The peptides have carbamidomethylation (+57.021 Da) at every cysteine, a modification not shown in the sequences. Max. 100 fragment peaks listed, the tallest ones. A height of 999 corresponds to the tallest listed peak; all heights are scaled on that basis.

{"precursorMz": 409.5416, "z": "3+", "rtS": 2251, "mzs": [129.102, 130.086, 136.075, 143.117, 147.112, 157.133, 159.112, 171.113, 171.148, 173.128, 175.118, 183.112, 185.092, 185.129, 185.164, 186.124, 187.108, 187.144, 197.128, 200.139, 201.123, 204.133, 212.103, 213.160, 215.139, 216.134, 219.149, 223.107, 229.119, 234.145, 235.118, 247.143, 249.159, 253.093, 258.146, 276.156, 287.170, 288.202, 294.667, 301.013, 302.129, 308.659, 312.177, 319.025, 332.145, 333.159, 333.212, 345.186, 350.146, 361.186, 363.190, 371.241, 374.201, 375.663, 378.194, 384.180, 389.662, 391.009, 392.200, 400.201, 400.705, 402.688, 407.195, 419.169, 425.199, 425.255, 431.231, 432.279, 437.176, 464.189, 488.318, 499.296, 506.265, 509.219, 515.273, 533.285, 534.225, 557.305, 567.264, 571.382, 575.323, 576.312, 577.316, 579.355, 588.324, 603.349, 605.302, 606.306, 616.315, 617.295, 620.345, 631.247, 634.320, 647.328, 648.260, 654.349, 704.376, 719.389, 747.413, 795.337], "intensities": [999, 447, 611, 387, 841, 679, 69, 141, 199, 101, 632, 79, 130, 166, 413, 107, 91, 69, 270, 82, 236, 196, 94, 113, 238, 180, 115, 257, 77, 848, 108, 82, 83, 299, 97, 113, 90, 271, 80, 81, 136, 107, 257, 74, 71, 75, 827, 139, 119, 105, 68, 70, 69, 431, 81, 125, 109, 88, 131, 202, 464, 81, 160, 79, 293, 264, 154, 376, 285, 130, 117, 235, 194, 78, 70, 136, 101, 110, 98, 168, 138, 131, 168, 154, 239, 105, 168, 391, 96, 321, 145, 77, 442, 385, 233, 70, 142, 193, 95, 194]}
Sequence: SPHDPNFVVSK [99%]
Chemical formula: C55H83N15O17
Precursor mass error: -5.0 ppm
Share of listed intensity explained: 29%
Cleavages seen: 8 of 10
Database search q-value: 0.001
Source protein: Polyglutamine-binding protein 1 (Pqbp1, G3HNC8)
Position in protein: 77-87
Peptide ends: one end was not made by the enzyme
Order taken from the database: S1-P2, H3-D4
Matched peaks: 129.10 [y1-H2O] | 130.09 [y1-NH3] | 147.11 [y1] | 185.09 [b2] | 216.13 [y2-H2O] | 234.15 [y2] | 333.21 [y3] | 350.15 [internal PHD] | 361.19 [internal NFV] | 389.66 [b7-NH3++] | 419.17 [b4-H2O] | 432.28 [y4] | 437.18 [b4] | 464.19 [internal HDPN] | 534.23 [b5] | 557.31 [internal PNFVV] | 579.36 [y5] | 631.25 [b6-NH3] | 795.34 [b7]

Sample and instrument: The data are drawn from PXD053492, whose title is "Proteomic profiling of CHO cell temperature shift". This one is from Cricetulus griseus. Conditions of this sample: strain: CHO-K1 (monoclonal antibody producing); material: cells; medium: SFM-II; treatment: temperature shift to 31 °C. Enzyme used for proteolysis: trypsin. Measured on Orbitrap Eclipse (HCD).